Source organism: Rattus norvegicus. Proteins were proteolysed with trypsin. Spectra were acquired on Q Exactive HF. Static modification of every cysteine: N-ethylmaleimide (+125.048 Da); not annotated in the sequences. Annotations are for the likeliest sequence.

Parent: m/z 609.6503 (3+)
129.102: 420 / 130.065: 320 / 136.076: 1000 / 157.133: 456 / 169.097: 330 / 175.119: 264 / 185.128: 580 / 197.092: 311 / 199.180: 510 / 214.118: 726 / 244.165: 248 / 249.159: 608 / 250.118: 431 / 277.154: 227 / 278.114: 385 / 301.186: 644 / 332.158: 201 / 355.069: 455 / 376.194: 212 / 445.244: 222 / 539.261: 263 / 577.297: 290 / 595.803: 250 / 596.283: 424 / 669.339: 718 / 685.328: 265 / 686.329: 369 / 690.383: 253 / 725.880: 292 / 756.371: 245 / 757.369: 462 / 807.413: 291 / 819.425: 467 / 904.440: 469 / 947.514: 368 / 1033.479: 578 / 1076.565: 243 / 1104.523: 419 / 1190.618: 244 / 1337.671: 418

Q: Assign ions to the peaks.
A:
y2	244.165
y3	301.186
y5	577.297
y6	690.383
y7	819.425
y8	947.514
y9	1076.565
y10 2+	595.803
y11	1337.671
y11 2+	669.339
y12 2+	725.880
y13 2+	807.413
b2	214.118
y1-H2O	129.102
b2-NH3	197.092
internal-YI-CO	249.159
internal-NY-CO	250.118
internal-YI	277.154
internal-NY	278.114
Y immonium	136.076

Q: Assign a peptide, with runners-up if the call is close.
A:
- VNYIFNEKEIFEGPK	very high, 99%

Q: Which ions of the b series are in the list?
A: b2.

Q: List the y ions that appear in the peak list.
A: y2, y3, y5, y6, y7, y8, y9, y10, y11, y12 and y13.

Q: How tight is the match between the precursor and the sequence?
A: m/z calculated: 609.6490. Resulting error: +2.2 ppm.